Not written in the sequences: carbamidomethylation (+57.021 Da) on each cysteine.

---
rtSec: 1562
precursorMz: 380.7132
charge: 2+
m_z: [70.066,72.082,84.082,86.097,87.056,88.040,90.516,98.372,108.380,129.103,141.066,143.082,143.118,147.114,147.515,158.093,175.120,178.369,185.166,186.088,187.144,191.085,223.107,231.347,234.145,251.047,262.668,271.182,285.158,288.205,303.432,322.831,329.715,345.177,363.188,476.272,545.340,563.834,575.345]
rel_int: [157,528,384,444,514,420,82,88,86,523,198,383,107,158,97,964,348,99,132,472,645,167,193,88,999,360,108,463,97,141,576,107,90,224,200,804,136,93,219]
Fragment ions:
m/z 147.114: y1
m/z 234.145: y2
m/z 363.188: y3
m/z 476.272: y4
m/z 575.345: y5
m/z 186.088: b2
m/z 285.158: b3
m/z 129.103: y1-H2O
m/z 345.177: y3-H2O
m/z 87.056: a1
m/z 158.093: a2
m/z 72.082: immonium V
m/z 84.082: immonium K-NH3
m/z 86.097: immonium L/I
Proposed sequence: NAVLESK [fairly high, 95%]
Molecular formula: C32H57N9O12
Backbone bonds with an ion: 5 of 6
Taxon: Drosophila virilis
Measured neutral mass: 759.412 Da

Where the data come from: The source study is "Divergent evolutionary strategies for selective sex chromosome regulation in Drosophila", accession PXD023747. The sample was prepared from Drosophila virilis. The sample: treatment: FLAG-only control pull-down; extract: anti-FLAG affinity purification, on-bead tryptic digest. Cleavage enzyme: trypsin. The instrument in this experiment was Q Exactive HF; ions were fragmented by HCD.